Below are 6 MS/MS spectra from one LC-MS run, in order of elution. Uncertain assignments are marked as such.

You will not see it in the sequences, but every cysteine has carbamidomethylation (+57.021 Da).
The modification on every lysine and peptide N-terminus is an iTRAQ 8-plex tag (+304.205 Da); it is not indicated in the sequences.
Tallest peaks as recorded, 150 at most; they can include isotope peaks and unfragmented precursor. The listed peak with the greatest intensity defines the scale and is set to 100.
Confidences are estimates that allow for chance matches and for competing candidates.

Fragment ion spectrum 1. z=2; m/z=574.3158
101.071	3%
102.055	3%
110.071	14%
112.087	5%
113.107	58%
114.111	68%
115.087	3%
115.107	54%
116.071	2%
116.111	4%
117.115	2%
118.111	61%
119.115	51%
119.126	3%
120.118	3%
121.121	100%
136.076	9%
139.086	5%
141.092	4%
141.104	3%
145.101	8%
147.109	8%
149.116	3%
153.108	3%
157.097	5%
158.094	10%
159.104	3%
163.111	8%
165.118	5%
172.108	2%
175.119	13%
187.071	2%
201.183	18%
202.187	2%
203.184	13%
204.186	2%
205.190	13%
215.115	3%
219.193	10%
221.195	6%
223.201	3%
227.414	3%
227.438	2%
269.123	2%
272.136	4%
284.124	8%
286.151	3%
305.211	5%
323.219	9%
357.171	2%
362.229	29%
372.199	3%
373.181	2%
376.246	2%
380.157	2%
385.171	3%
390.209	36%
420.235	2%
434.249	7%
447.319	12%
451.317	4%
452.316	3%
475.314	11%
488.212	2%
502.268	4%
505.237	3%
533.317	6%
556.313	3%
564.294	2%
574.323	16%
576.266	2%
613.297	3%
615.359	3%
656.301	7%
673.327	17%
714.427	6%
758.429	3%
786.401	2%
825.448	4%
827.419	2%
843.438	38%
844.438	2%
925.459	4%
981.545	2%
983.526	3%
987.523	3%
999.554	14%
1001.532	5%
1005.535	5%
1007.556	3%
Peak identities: 175.119 -> y1, 390.209 -> y4, 505.237 -> y5, 576.266 -> y6, 673.327 -> y7, 786.401 -> y8, 362.229 -> b1, 475.314 -> b2, 758.429 -> b5, 158.094 -> y1-NH3, 215.115 -> y2-NH3, 272.136 -> y3-NH3, 372.199 -> y4-H2O, 373.181 -> y4-NH3, 488.212 -> y5-NH3, 656.301 -> y7-NH3, 447.319 -> a2, 284.124 -> internal PAD, 385.171 -> internal PADT, 112.087 -> Imm-R-NH3, 305.211 -> intact tag, 113.107 -> tag reporter, 114.111 -> tag reporter, 115.107 -> tag reporter, 116.111 -> tag reporter, 117.115 -> tag reporter, 118.111 -> tag reporter, 119.115 -> tag reporter, 120.118 -> tag reporter, 121.121 -> tag reporter
Top hit: GLPADTGGR
Est. probability: 0.80
Neutral mass: 1146.617 Da

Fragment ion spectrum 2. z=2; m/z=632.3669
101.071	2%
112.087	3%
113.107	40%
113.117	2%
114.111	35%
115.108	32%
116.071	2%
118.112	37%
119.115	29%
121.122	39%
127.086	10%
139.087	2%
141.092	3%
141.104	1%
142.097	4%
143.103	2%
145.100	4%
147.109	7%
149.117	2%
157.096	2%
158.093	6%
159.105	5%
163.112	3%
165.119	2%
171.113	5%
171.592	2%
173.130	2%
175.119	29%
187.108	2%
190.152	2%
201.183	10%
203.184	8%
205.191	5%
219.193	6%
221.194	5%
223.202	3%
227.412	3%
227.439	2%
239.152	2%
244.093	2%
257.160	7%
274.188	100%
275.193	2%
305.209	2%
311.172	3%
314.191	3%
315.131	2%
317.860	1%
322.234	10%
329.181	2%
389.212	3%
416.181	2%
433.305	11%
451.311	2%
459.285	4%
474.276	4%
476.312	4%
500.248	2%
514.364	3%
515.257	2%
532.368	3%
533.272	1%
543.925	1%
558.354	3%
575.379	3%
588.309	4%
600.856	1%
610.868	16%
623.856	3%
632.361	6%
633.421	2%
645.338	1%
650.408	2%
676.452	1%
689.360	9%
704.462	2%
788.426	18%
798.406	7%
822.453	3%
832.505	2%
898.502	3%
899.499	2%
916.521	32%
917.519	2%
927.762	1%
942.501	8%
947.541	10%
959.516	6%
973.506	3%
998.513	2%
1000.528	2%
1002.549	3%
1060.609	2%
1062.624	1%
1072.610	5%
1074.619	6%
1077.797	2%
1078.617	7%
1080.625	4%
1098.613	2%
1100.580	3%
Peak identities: -
Top hit: no reliable match
Neutral mass: 1262.719 Da

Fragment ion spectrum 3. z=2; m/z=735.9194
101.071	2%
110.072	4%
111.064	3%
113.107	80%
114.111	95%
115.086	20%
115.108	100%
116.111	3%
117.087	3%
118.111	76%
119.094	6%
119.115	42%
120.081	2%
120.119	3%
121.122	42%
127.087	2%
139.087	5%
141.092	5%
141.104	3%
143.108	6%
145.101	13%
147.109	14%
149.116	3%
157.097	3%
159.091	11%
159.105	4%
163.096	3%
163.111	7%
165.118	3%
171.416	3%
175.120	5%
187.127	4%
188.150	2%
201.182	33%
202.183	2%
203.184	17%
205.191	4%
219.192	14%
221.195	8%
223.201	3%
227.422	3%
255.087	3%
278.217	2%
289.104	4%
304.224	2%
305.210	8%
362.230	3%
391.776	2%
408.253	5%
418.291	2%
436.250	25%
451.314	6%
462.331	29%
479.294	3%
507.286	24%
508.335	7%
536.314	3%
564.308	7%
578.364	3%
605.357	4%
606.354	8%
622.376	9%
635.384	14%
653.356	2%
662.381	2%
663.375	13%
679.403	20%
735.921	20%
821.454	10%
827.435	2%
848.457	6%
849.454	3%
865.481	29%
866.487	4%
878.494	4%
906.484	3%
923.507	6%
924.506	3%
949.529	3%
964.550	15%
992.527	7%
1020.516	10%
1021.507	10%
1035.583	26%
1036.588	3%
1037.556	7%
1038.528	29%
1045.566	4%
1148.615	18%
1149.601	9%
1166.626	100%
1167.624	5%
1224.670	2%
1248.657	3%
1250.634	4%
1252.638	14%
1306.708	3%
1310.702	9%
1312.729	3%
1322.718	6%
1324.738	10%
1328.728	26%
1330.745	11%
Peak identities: 451.314 -> y1, 865.481 -> y4, 964.550 -> y5, 1035.583 -> y6, 436.250 -> b1, 507.286 -> b2, 606.354 -> b3, 1020.516 -> b6, 848.457 -> y4-NH3, 408.253 -> a1, 479.294 -> a2, 578.364 -> a3, 992.527 -> a6, 735.921 -> p(2+), 110.072 -> Imm-H, 305.210 -> intact tag, 113.107 -> tag reporter, 114.111 -> tag reporter, 115.108 -> tag reporter, 116.111 -> tag reporter, 118.111 -> tag reporter, 119.115 -> tag reporter, 120.119 -> tag reporter, 121.122 -> tag reporter, 849.454 -> y4-NH3+i, 866.487 -> y4+i, 1036.588 -> y6+i
Top hit: MAVHYNK
Est. probability: 0.50
Neutral mass: 1469.824 Da

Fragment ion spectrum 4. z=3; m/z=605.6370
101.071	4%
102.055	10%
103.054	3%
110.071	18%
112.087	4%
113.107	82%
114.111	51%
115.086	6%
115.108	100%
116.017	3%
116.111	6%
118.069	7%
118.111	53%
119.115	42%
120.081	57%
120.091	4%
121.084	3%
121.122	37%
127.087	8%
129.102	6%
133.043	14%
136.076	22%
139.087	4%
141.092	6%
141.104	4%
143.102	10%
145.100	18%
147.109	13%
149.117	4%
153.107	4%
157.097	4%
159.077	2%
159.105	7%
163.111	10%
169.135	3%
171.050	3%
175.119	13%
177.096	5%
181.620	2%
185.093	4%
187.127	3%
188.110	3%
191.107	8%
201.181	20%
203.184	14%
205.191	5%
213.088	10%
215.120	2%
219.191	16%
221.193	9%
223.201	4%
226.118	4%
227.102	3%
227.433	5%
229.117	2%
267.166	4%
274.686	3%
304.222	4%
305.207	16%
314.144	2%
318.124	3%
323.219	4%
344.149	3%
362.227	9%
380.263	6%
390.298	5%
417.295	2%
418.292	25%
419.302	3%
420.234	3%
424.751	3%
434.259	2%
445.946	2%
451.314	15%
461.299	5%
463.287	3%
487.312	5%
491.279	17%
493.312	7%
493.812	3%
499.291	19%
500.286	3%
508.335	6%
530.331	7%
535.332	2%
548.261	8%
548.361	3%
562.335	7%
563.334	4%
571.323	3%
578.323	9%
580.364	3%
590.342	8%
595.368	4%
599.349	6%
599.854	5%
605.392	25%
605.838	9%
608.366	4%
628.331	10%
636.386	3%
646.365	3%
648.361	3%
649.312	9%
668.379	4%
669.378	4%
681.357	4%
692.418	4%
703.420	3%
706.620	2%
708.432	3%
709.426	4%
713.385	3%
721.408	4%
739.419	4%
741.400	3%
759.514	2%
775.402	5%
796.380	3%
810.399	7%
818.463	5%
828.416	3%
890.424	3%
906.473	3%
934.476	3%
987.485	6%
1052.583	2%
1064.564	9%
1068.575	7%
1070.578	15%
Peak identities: 175.119 -> y1, 548.261 -> y5, 649.312 -> y6, 796.380 -> y7, 491.279 -> b2, 590.342 -> b3, 703.420 -> b4, 818.463 -> b5, 318.124 -> y2-NH3, 463.287 -> a2, 102.055 -> Imm-E, 112.087 -> Imm-R-NH3, 133.043 -> Imm-C(cam), 113.107 -> tag reporter, 114.111 -> tag reporter, 115.108 -> tag reporter, 116.111 -> tag reporter, 118.111 -> tag reporter, 119.115 -> tag reporter, 121.122 -> tag reporter
Top hit: GEVLDNSFTGGVCR
Est. probability: 0.90
Formula: C69[13C]7H123N22[15N]O26S; Matched intensity: 39%; Neutral mass: 1813.889 Da

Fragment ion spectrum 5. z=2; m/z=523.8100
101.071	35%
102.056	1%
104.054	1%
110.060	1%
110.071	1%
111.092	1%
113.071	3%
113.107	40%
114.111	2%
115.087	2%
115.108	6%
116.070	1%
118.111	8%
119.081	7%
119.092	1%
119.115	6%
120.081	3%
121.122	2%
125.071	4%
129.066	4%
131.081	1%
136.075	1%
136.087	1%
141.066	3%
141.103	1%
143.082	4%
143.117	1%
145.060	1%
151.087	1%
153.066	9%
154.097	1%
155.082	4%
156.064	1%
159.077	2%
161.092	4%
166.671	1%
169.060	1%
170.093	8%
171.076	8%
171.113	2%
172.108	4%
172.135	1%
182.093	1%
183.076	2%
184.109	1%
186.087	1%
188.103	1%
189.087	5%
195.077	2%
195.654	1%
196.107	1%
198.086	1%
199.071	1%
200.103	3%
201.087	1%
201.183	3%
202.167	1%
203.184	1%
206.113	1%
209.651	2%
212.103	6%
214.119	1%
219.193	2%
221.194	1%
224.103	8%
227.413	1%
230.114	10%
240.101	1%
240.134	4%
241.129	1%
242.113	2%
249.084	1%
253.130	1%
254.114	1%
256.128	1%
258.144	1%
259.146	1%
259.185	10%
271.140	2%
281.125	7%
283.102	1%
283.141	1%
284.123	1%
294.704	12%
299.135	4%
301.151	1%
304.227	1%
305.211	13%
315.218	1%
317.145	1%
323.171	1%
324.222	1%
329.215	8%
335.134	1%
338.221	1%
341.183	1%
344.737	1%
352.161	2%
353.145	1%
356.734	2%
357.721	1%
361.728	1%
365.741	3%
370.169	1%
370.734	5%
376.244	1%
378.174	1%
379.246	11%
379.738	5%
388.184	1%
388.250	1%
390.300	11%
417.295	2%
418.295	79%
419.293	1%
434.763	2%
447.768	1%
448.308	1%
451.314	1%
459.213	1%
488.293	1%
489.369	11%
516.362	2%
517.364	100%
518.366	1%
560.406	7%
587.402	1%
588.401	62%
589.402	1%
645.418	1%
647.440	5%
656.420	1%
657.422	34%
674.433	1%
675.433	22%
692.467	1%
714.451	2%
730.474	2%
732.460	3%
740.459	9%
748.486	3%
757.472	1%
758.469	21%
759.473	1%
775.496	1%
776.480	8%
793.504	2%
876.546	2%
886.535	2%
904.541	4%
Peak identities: -
Top hit: none found
Neutral mass: 1045.605 Da

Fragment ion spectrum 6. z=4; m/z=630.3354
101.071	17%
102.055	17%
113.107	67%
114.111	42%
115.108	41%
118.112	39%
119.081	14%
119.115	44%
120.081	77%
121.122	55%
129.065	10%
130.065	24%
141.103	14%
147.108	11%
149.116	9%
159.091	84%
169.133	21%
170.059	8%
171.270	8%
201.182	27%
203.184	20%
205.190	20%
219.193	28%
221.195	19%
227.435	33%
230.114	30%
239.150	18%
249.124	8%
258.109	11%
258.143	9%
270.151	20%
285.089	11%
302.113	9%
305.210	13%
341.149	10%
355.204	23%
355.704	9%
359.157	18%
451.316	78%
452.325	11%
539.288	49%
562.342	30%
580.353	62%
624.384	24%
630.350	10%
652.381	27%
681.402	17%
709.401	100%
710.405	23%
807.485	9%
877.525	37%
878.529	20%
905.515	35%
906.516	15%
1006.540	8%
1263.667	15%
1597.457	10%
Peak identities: -
Top hit: unassigned
Neutral mass: 2517.312 Da

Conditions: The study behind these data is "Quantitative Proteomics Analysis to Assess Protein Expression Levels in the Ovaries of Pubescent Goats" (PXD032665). Sample origin: Capra hircus. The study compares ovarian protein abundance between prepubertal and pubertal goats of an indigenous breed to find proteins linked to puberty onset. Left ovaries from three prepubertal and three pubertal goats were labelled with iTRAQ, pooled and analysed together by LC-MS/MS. Recorded for this sample: strain: Anhui white goat; material: ovary; itraq mix: prepubertal and pubertal ovaries. Digestion protease: trypsin. Run on Q Exactive HF.